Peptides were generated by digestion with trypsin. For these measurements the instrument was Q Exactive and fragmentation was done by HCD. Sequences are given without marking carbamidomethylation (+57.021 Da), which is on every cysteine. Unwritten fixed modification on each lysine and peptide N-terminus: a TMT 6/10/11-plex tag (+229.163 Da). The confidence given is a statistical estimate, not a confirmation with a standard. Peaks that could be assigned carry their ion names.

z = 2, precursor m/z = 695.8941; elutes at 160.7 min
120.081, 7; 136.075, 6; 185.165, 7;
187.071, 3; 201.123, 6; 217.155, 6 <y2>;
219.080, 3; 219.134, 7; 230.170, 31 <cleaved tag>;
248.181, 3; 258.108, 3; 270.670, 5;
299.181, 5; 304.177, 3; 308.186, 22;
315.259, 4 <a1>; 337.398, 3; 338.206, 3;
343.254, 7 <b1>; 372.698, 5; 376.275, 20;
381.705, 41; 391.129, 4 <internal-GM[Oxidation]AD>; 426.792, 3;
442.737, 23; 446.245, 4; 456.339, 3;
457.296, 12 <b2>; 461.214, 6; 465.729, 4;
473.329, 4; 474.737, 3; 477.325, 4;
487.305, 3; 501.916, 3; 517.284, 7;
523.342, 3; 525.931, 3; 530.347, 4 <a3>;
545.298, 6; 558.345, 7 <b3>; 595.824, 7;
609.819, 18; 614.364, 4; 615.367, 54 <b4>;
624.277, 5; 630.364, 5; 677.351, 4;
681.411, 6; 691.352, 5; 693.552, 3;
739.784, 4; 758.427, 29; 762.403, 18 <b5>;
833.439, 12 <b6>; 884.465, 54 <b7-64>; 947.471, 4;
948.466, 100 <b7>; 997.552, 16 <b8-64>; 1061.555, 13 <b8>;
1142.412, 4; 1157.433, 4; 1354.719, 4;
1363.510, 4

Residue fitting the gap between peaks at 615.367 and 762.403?
The gap comes to 147.036. The residue that fits is methionine (M) with oxidation, residue mass 147.035.

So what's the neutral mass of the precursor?
Using (m/z − 1.00728) × 2, the mass is 1389.774 Da.

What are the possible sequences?
#1 INTGM[Oxidation]ADILVV (prob. 99%)